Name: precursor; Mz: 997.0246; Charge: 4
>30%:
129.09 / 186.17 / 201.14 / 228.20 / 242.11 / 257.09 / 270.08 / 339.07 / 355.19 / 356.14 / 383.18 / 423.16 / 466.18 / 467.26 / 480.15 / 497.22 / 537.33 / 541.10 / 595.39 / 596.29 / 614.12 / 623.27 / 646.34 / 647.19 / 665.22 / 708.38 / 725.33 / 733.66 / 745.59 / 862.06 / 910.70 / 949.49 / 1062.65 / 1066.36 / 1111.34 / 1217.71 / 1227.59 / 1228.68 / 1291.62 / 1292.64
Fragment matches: none made
Peptide call: unknown
Measured neutral mass: 3984.069 Da

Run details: The sample was sourced from Mus musculus. Sample conditions: material: endothelial cells. Data were collected on Orbitrap Fusion Lumos. Fragment masses are of low resolution, good to about 0.5 m/z.